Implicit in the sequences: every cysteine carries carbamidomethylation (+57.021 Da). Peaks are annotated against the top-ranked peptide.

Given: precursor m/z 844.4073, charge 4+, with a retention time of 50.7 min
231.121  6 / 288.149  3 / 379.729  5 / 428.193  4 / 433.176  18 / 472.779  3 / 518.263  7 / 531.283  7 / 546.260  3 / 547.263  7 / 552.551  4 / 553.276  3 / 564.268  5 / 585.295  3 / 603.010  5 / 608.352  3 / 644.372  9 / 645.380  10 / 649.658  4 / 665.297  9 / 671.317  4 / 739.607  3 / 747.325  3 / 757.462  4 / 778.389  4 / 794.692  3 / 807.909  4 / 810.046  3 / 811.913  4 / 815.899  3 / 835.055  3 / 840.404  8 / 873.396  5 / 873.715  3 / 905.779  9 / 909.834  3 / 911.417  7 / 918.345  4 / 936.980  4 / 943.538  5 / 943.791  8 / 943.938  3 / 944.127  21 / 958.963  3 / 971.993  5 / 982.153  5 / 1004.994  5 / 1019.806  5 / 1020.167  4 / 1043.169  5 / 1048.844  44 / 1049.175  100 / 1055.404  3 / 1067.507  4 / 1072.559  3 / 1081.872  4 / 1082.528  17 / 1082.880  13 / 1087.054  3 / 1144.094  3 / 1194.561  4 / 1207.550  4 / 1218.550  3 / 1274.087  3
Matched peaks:
231.121 → b2
433.176 → b4
518.263 → a5
531.283 → y4
546.260 → b5
644.372 → y5
747.325 → b7
757.462 → y6
873.396 → b22³⁺
905.779 → y22³⁺
943.538 → y7
943.791 → y23³⁺
944.127 → y23³⁺ M+1
1048.844 → y26³⁺
1049.175 → y26³⁺ M+1
1067.507 → b27³⁺
1081.872 → y27³⁺
1207.550 → b21-H2O²⁺
Proposed sequence: MVSDINSGWQHLEQAEKGYEEWLLNEIR, good, 90%
Calculated monoisotopic mass: 3373.6037 Da; Cleavages seen: 11 of 27; Observed mass: 3373.600 Da; Residues whose order the peaks leave open: S3-D4, G8-E21, N25-I27

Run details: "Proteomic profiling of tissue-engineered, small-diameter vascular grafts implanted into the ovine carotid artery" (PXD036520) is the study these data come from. Sample organism: Ovis aries. enzyme=trypsin. The data come from timsTOF Pro.